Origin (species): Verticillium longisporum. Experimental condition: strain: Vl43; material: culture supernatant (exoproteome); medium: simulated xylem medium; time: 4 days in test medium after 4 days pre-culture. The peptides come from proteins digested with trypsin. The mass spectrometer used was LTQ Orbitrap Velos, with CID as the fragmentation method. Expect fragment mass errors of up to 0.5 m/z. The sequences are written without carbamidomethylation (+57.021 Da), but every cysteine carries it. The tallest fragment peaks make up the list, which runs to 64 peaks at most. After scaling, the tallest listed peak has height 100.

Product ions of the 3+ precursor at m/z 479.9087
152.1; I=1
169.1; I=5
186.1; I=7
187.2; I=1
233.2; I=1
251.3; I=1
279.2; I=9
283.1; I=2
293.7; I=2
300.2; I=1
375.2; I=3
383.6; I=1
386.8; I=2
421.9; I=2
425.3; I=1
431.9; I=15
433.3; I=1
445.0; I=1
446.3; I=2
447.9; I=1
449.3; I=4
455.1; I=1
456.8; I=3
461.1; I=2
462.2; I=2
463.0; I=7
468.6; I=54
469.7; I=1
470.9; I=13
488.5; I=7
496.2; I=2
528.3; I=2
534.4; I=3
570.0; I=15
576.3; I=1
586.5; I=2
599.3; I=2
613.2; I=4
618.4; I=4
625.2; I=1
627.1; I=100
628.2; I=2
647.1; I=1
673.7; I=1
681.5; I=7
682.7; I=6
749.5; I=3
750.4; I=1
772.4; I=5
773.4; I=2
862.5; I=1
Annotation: y5 = 449.3, y6 = 586.5, y7 = 749.5, y7 2+ = 375.2, y8 2+ = 431.9, y9 2+ = 488.5, y10 2+ = 570.0, y11 2+ = 627.1, y12 3+ = 461.1, b2-NH3 = 169.1, y7 iso1 = 750.4
Likeliest peptide: GQNYIIYHASSGK (prob. 99%)
Modified residues: none
Precursor error: -0.4 ppm
Cleavages seen: 8 of 12